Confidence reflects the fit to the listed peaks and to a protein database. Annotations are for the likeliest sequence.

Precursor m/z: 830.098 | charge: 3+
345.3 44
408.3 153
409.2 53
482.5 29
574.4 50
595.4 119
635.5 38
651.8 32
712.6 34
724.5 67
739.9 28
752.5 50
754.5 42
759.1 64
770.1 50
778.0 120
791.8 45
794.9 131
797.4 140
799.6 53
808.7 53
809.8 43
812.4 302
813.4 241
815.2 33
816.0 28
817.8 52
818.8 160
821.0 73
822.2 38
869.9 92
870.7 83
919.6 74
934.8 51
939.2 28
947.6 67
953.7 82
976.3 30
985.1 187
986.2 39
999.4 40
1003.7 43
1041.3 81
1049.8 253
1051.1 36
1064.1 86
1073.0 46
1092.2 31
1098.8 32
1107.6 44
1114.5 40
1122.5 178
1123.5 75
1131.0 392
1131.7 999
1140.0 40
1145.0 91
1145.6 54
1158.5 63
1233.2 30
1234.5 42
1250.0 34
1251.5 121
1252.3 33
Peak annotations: 345.3 -> y3, 595.4 -> y5, 953.7 -> y8, 712.6 -> y12²⁺, 778.0 -> y13²⁺, 869.9 -> y15²⁺, 985.1 -> y17²⁺, 1049.8 -> y18²⁺, 1131.0 -> y19²⁺, 797.4 -> y20³⁺, 408.3 -> b10³⁺, 947.6 -> b16²⁺
Call: VKYETELAMRQSVENDIHGLR
How sure: confident
Modifications: none
Elemental formula: C106H174N32O35S
Monoisotopic mass: 2487.2540 Da
Backbone bonds with an ion: 11 of 20
Taxon: Homo sapiens
Observed mass: 2487.272 Da

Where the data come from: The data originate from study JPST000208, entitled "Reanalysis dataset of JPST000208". Organism: Homo sapiens. Experimental condition: material: cultured cells; health: colorectal cancer; mixed cell lines: SW480 (non-metastatic) and SW620 (metastatic). The sample was digested using trypsin. Measurements were performed with LTQ Orbitrap Velos as the instrument. Low-resolution MS/MS; allow 0.5 m/z on fragment masses.